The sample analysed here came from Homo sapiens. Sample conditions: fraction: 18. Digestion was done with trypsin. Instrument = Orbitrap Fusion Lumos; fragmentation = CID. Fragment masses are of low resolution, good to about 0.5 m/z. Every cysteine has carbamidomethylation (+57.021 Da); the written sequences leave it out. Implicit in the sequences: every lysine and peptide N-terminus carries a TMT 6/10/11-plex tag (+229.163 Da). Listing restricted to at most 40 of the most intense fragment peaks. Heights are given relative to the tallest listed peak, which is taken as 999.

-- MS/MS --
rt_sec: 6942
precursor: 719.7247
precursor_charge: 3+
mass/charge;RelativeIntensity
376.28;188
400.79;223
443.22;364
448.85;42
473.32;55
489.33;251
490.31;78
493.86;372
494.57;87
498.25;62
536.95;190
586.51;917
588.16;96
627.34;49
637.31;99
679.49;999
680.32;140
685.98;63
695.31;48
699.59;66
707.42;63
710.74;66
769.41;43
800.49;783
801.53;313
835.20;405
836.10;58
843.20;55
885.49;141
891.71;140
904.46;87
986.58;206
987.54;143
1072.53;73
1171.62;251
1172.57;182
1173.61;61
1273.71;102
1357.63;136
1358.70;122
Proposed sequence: LCGSPCPAVWPDVIK [moderate, 80%]; ICGSPCPAVWPDVIK [very weak, 15%]
What each peak is for the leading candidate:
376.28 → y1
400.79 → y5^2+
489.33 → y2
490.31 → y2 isotope
493.86 → y6^2+
536.95 → b8^2+
586.51 → b9^2+
627.34 → y9^2+
679.49 → b10^2+
707.42 → y10^2+
800.49 → y5
801.53 → y5 isotope
835.20 → b13^2+
891.71 → b14^2+
904.46 → b6
986.58 → y6
987.54 → y6 isotope
1072.53 → b8
1171.62 → b9
1172.57 → b9 isotope
1357.63 → b10
1358.70 → b10 isotope